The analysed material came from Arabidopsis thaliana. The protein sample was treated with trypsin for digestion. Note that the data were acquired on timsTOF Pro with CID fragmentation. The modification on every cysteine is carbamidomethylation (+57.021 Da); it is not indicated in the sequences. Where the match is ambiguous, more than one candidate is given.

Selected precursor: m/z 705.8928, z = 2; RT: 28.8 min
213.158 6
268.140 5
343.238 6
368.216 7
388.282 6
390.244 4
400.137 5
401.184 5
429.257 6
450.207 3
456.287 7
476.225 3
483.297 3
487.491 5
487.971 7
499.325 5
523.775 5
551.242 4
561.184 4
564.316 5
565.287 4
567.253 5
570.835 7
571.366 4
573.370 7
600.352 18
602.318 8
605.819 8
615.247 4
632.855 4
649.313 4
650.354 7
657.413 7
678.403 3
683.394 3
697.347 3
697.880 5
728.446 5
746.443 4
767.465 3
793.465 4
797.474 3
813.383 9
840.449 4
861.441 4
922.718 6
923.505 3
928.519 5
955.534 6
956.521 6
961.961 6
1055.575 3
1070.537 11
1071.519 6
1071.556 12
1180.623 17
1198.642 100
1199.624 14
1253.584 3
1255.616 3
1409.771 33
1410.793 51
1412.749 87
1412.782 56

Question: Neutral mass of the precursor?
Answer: It comes to 1409.771 Da, via (m/z − 1.00728) × 2.

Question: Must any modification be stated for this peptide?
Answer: None.

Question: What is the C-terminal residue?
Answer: Arginine, symbol R.

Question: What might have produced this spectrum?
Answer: IVKDYNQYVLR, good, 95%

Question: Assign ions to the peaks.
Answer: 213.158 -> b(2), 456.287 -> b(4), 602.318 -> b(5)-17, 678.403 -> y(5), 861.441 -> b(7), 1070.537 -> y(8), 1180.623 -> y(9)-18, 1198.642 -> y(9), 1410.793 -> precursor